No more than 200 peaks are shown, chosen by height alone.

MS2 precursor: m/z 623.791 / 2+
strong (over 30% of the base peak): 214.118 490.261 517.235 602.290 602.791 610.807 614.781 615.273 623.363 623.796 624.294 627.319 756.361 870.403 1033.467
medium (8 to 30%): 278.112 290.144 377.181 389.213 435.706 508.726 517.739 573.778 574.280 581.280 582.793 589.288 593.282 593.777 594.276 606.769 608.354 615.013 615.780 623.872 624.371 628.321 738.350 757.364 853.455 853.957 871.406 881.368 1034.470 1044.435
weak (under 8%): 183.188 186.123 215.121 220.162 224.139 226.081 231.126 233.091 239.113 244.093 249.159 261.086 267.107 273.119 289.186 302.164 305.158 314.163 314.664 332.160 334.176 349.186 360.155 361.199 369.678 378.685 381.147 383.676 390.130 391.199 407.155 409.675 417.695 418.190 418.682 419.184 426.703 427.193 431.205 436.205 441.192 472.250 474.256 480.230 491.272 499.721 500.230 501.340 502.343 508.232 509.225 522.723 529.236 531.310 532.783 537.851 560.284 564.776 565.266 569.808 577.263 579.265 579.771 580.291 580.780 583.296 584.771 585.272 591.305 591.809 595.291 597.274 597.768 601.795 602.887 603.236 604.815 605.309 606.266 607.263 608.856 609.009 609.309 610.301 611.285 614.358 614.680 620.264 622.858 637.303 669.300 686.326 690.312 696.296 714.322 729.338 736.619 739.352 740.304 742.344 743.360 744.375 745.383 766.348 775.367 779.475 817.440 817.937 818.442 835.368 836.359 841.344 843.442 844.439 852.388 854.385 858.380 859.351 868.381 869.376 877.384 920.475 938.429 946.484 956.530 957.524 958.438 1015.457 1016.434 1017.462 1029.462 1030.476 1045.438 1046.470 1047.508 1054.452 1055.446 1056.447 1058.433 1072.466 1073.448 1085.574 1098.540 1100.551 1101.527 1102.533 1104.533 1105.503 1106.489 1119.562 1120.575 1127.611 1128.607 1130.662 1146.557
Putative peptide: [+43.0058]-GLYNEHTVDR (firm, 99%)
Formula: C52H79N17O19; Calculated monoisotopic mass: 1245.5738 Da; Bond coverage: 9 of 9; Source protein: RNA demethylase ALKBH5 (ALKBH5, Q6P6C2); Protein's organism: Homo sapiens
Peak annotations:
  290.144 y2
  389.213 y3
  490.261 y4
  627.319 y5
  314.163 y5^2+
  756.361 y6
  378.685 y6^2+
  870.403 y7
  435.706 y7^2+
  1033.467 y8
  517.235 y8^2+
  1146.557 y9
  573.778 y9^2+
  214.118 b2
  377.181 b3
  620.264 b5
  1072.466 b9
  273.119 y2-NH3
  472.250 y4-H2O
  609.309 y5-H2O
  305.158 y5-H2O^2+
  738.350 y6-H2O
  369.678 y6-H2O^2+
  852.388 y7-H2O
  426.703 y7-H2O^2+
  427.193 y7-NH3^2+
  1015.457 y8-H2O
  1016.434 y8-NH3
  508.232 y8-H2O^2+
  508.726 y8-NH3^2+
  564.776 y9-H2O^2+
  565.266 y9-NH3^2+
  603.236 b5-NH3
  740.304 b6-NH3
  841.344 b7-NH3
  1054.452 b9-H2O
  1055.446 b9-NH3
  186.123 a2
  349.186 a3
  614.781 precursor-H2O^2+
  615.273 precursor-NH3^2+
  623.796 precursor^2+
  226.081 NE-H2O internal
  239.113 HT internal
  244.093 NE internal
  267.107 EH internal
  278.112 YN internal
  381.147 NEH internal
  391.199 LYN internal
  407.155 YNE internal
  215.121 b2 M+1
  314.664 y5^2+ M+1
  436.205 y7^2+ M+1
  509.225 y8-NH3^2+ M+1
  517.739 y8^2+ M+1
  574.280 y9^2+ M+1
  624.294 precursor^2+ M+1
  628.321 y5 M+1
  739.352 y6-H2O M+1
  757.364 y6 M+1
  871.406 y7 M+1
  1034.470 y8 M+1
  1056.447 b9-NH3 M+1

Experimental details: Sample origin: Homo sapiens. The sample: strain: BT-474; material: cultured breast cancer cells; extract: full proteome, hydrophilic strong anion exchange fractionation; fraction: 14. Enzyme: trypsin. Method used for fragmentation: HCD.